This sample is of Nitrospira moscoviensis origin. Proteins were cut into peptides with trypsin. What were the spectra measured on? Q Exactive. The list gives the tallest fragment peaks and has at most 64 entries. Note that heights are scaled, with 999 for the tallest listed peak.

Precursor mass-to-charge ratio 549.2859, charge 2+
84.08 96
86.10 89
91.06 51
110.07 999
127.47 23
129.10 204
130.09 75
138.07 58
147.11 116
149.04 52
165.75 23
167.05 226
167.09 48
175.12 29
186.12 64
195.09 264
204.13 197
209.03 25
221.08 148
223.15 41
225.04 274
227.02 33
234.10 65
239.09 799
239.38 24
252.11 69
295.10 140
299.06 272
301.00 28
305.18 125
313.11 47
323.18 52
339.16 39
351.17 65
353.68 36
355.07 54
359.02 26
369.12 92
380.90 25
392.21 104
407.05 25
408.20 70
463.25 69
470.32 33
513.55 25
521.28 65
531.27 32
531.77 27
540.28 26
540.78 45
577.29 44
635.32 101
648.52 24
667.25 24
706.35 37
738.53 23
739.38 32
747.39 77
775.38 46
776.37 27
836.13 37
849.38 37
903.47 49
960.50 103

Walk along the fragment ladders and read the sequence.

The 2+ precursor at m/z 549.2859 corresponds to a neutral mass of 1096.557 Da.

From a start of water plus a proton (19.018), the y ions read from the C-terminal end:
y1 147.11: +128.09 = K
y2 204.13: +57.02 = G
y3 305.18: +101.05 = T
y4 392.21: +87.03 = S
y5 463.25: +71.04 = A
y6 577.29: +114.04 = N
y8 747.39: +170.10 = a gap that fits A + V, or G + L/I (order open)
y10 903.47: +156.08 = a gap that fits G + V (order open)
y11 960.50: +57.03 = G
What remains between the final y ion and the whole peptide (MH+)? 137.06 = H

We read the b series from the N-terminus, starting from a proton (1.007):
b2 195.09: +194.08 = a gap that fits G + H (order open)
b3 252.11: +57.02 = G
b4 351.17: +99.06 = V
b5 408.20: +57.03 = G
b6 521.28: +113.08 = L/I
b7 635.32: +114.04 = N
b8 706.35: +71.03 = A

We match the spectrum to HGGVGLNASTGK, calculated mass 1096.563 Da. The mass differences alone cannot distinguish L from I.

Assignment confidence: 99%
Fragment matches: H immonium (110.07); b2+ (195.09); y1-H2O+ (129.10); y2+ (204.13); y3+ (305.18); y1+ (147.11); y4+ (392.21); y11+ (960.50); b7+ (635.32); K-NH3 immonium (84.08); L/I immonium (86.10); y8+ (747.39); y1-NH3+ (130.09); b5+ (408.20); y5+ (463.25); b3+ (252.11); b3-H2O+ (234.10); b4+ (351.17); b6+ (521.28); y2-H2O+ (186.12); a4+ (323.18); y10+ (903.47); a2+ (167.09); b9-H2O+ (775.38); precursor-NH3++ (540.78); y6+ (577.29); b8+ (706.35); b8++ (353.68); b9-NH3+ (776.37); precursor-H2O++ (540.28)